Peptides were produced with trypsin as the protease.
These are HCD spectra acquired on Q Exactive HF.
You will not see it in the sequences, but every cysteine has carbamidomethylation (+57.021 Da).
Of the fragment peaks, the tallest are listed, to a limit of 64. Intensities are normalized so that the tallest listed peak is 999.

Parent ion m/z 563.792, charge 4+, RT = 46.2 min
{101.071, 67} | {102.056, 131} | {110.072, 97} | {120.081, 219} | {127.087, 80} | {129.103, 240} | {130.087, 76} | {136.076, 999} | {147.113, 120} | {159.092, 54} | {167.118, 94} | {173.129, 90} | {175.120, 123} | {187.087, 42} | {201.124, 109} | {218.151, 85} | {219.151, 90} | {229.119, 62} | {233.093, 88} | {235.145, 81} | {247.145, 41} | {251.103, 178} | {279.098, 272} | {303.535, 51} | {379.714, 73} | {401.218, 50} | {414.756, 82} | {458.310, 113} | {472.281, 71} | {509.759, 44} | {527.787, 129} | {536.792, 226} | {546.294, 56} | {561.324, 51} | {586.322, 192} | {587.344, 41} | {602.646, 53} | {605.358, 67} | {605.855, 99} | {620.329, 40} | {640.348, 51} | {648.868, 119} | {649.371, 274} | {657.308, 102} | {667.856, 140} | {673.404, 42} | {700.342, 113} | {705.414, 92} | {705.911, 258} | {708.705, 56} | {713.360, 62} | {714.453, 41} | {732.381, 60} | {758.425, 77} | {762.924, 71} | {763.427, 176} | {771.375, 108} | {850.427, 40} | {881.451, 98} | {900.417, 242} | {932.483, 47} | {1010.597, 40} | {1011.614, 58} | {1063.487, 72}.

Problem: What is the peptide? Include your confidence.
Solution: EGFIRDAEYVEDNKQGLIR
Estimated confidence: near certain

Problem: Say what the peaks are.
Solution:
- immonium Q, 101.071
- a1, 102.056
- immonium F, 120.081
- immonium Y, 136.076
- y1, 175.120
- VE-CO internal, 201.124
- VE internal, 229.119
- y7++, 414.756
- y4, 458.310
- y9-H2O++, 527.787
- y9++, 536.792
- y10++, 586.322
- y15+++, 602.646
- y16+++, 640.348
- y11++, 667.856
- b6-H2O, 700.342
- y6, 714.453
- y12++, 732.381
- b7-H2O, 771.375
- b8-H2O, 900.417
- b9-H2O, 1063.487

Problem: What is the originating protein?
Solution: Small ribosomal subunit protein uS8 (rpsH, A0A3D9HUC9, Cohnella phaseoli), residues 43 to 61 (shared; other genes: 1).

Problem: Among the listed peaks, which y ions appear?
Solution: y1, y4, y6, y7, y9, y10, y11, y12, y15 and y16.

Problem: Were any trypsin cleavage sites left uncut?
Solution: Total missed: 2 (after R5 and K14).

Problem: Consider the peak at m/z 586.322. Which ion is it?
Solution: It is y10++ at m/z 586.322: the last 10 residues (VEDNKQGLIR), charge 2+.